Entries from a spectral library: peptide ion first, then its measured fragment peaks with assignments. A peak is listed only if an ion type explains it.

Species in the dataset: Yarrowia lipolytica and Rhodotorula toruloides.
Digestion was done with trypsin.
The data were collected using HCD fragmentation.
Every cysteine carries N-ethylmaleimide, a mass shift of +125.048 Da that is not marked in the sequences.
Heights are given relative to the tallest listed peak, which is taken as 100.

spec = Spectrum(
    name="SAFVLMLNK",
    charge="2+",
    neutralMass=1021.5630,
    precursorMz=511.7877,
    masses=[120.080, 129.102, 131.081, 147.113, 159.076, 213.159, 217.136, 219.149, 244.129, 245.132, 247.144, 261.156, 306.145, 357.215, 360.228, 374.240, 377.219, 387.204, 405.214, 432.754, 491.269, 502.786, 505.280, 518.296, 618.364, 717.433, 864.500, 935.537],
    heights=[60, 8, 42, 4, 25, 2, 3, 31, 3, 4, 18, 17, 41, 2, 5, 16, 5, 2, 11, 12, 3, 2, 32, 3, 100, 59, 68, 3],
    ion=["imm(F)", "y1-H2O", "a2", "y1", "b2", "int(VL)", "int(LM-CO)", "int(FV-CO)", "y2-NH3", "int(LM)", "int(FV)", "y2", "b3", "y3-NH3", "int(FVL)", "y3", "a4", "b4-H2O", "b4", "y7++", "int(FVLM)", "precursor-H2O++", "y4", "b5", "y5", "y6", "y7", "y8"]
)
Confidence in the match: 99%

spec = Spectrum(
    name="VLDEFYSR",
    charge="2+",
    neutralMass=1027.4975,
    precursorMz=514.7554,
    masses=[120.080, 136.075, 175.119, 185.165, 213.160, 328.186, 425.214, 572.284, 701.326, 816.352, 929.435],
    heights=[9, 6, 8, 47, 16, 3, 9, 15, 19, 100, 24],
    ion=["imm(F)", "imm(Y)", "y1", "a2", "b2", "b3", "y3", "y4", "y5", "y6", "y7"]
)
Confidence in the match: 99%